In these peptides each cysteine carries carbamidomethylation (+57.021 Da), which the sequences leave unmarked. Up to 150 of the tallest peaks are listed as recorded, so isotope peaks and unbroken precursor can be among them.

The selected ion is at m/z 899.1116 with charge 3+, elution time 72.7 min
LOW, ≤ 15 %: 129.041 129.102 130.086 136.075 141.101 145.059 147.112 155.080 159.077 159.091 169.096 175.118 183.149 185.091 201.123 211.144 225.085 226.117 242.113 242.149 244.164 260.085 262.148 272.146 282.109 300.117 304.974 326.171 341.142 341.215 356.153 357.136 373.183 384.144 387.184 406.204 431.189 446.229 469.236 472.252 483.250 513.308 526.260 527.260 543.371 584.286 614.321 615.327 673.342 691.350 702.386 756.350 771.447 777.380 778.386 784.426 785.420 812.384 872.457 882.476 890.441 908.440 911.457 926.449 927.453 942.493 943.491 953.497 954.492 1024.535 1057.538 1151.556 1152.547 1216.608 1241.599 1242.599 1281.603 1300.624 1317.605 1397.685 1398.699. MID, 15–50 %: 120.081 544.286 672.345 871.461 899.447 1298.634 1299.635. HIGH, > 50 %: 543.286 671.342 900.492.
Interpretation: GSGTALGGPLDPQFVGPSDASLGAPPSSR
Confidence: very high, 99%
Mods: none | Molecular formula: C116H183N33O41 | Calculated mass: 2694.3249 Da | Mass error: -4.4 ppm | Backbone bonds with an ion: 16 of 28 | From protein: FYVE, RhoGEF and PH domain-containing protein 1 (Fgd1, P52734) | Protein positions: 47-75 | Taxon: Mus musculus
Explained peaks: [(120.081, "immonium F"), (141.101, "int(AP-CO)"), (145.059, "b2"), (155.080, "int(GP)"), (159.077, "int(GT)"), (169.096, "int(AP)"), (175.118, "y1"), (183.149, "int(PL-CO)"), (185.091, "int(PS)"), (201.123, "int(SL)"), (211.144, "int(PL)"), (226.117, "int(PQ)"), (242.113, "int(GPS)"), (242.149, "int(ALG)"), (262.148, "y2"), (272.146, "y5++"), (282.109, "int(PSD-H2O)"), (300.117, "int(PSD)"), (326.171, "int(PLD)"), (341.142, "int(DPQ)"), (356.153, "b5-H2O"), (357.136, "int(GPSD)"), (373.183, "int(PQF)"), (387.184, "int(DASL)"), (446.229, "y4"), (469.236, "b6-H2O"), (472.252, "int(PQFV)"), (526.260, "b7-H2O"), (527.260, "b7-H2O isotope"), (543.286, "y5"), (544.286, "y5 isotope"), (614.321, "y6"), (615.327, "y6 isotope"), (671.342, "y7"), (672.345, "y7 isotope"), (784.426, "y8"), (871.461, "y9"), (872.457, "y9 isotope"), (908.440, "b11-H2O"), (926.449, "b11"), (927.453, "b11 isotope"), (942.493, "y10"), (943.491, "y10 isotope"), (1057.538, "y11"), (1151.556, "b13"), (1241.599, "y13"), (1242.599, "y13 isotope"), (1281.603, "b14-NH3"), (1298.634, "b14"), (1299.635, "b14 isotope"), (1397.685, "b15"), (1398.699, "b15 isotope")]

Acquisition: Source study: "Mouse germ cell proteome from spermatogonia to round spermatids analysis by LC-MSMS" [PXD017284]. Sample organism: Mus musculus. Proteomic profiling of mouse male germ cells isolated at nine sub-stages of spermatogenesis, from spermatogonia through meiosis to round spermatids. Each sample's peptides were split into five high-pH fractions and each fraction was analysed three times. Experimental condition: material: male germ cells; fraction: fraction 3. Enzyme used for proteolysis: trypsin. Precursors were fragmented using HCD; instrument: Q Exactive HF.